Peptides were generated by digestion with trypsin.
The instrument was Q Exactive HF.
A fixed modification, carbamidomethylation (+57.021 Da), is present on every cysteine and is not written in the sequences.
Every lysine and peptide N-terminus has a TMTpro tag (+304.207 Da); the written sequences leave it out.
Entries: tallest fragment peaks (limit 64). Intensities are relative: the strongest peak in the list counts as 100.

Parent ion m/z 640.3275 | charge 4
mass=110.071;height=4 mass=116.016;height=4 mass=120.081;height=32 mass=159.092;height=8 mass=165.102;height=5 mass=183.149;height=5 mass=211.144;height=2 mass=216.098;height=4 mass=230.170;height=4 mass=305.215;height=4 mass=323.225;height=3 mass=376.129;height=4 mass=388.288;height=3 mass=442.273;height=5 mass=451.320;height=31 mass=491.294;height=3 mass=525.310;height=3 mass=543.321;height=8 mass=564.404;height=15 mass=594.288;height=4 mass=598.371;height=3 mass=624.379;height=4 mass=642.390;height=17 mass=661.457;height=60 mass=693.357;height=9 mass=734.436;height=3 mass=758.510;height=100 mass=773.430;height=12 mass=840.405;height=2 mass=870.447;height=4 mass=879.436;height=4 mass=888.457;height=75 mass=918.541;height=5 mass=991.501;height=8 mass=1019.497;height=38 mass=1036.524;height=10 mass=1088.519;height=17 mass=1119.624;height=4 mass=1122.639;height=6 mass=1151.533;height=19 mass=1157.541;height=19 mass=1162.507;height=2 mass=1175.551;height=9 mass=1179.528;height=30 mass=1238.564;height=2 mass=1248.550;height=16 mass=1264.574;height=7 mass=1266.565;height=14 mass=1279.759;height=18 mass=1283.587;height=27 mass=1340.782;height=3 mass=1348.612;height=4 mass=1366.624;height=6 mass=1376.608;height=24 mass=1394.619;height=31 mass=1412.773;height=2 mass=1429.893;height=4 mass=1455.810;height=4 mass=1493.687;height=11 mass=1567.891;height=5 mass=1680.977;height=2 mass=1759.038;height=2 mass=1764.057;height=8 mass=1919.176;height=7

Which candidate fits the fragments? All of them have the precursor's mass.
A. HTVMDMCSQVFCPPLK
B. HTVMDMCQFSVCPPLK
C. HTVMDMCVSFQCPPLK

HTVMDMCSQVFCPPLK, choice A. The b and y ions that match come to 15 for A, 12 for B and 12 for C.

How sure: 0.99
Fragment ions:
110.07,imm H
120.08,imm F
183.15,internal PL-CO
211.14,internal PL
216.10,internal SQ
305.22,whole tag
376.13,internal CSQ
442.27,b1
451.32,y1
525.31,b2-H2O
543.32,b2
564.40,y2
624.38,b3-H2O
642.39,b3
661.46,y3
758.51,y4
773.43,b4
870.45,b5-H2O
888.46,b5
918.54,y5
991.50,a6
1019.50,b6
1151.53,a7
1179.53,b7
1238.56,a8
1248.55,b8-H2O
1266.57,b8
1366.62,a9
1376.61,b9-H2O
1394.62,b9
1493.69,b10